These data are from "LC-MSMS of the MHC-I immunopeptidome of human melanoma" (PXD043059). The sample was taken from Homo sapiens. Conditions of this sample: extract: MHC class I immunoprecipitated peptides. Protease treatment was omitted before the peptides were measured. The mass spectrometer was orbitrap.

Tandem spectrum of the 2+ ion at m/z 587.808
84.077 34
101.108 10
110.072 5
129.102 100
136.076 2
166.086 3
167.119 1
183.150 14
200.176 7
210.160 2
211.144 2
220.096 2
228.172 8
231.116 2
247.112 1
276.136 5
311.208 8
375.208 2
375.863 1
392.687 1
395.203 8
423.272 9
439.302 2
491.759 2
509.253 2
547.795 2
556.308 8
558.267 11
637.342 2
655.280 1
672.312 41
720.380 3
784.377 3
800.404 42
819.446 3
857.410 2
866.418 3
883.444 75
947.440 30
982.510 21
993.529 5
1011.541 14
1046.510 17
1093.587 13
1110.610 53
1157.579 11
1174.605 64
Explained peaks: y3 +GRY at 395.203; y4 +Y at 558.267; y5 +N at 672.312; y6 +K at 800.404; y7 +M(ox) at 947.440; y8 +V at 1046.510; b2 +KV at 228.172; b3 +M(ox) at 375.208; b8 at 993.529; y5-NH3 at 655.280; y7-CH4SO at 883.444; y8-CH4SO at 982.510; b2-H2O at 210.160; b2-NH3 at 211.144; b3-CH4SO at 311.208; b4-CH4SO at 439.302; a1 at 101.108; a2 at 200.176; prec at 1174.605; imm. Y at 136.076
Assignment: KVM(ox)KNYGRY
P(correct): 99%
Modifications: oxidation on M3
Formula: C52H83N15O14S
Bonds covered: 7 of 8
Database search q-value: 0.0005
Species: Homo sapiens
Stretches of unproven order: G7-R8